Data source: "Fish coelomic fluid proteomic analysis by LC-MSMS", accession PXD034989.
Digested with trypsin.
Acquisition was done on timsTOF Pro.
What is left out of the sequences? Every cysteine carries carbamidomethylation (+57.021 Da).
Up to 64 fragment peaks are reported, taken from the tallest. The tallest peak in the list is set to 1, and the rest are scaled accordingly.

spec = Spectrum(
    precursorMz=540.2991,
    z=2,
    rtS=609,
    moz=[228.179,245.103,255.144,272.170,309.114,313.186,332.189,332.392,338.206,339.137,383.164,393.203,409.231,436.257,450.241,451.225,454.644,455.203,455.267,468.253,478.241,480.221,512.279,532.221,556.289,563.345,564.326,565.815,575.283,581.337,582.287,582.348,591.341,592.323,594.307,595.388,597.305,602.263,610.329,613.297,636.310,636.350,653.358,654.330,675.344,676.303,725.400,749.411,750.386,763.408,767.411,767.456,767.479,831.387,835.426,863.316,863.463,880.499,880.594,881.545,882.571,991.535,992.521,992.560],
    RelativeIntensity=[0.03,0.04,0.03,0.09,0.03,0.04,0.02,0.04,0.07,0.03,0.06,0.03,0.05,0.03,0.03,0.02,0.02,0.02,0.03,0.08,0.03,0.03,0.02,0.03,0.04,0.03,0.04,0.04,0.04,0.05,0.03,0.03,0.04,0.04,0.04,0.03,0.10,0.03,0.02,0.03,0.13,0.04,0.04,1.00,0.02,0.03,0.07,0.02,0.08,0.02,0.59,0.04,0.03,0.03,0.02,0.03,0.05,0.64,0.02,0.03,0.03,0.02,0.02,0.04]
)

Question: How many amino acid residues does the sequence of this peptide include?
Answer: It has 10 residues.

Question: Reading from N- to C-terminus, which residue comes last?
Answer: Arginine, i.e. R.

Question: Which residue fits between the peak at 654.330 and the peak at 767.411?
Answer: The separation is 113.081, consistent with leucine or isoleucine (L/I) at residue mass 113.084.

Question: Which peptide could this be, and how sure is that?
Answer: {"AQLLGSTHPR": "confident"}

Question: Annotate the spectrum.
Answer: [(272.170, "y2"), (409.231, "y3"), (597.305, "y5"), (654.330, "y6"), (767.411, "y7"), (880.499, "y8"), (313.186, "b3"), (255.144, "y2-NH3"), (636.310, "y6-H2O"), (749.411, "y7-H2O"), (750.386, "y7-NH3"), (863.463, "y8-NH3"), (991.535, "y9-NH3"), (653.358, "b7-H2O"), (383.164, "int(GSTH)")]

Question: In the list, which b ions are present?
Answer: b3.

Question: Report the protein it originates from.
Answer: Aminopeptidase (erap1a, A0A8C1LZS2, Cyprinus carpio), residues 92 to 101; the same sequence is also encoded elsewhere (other genes: 2).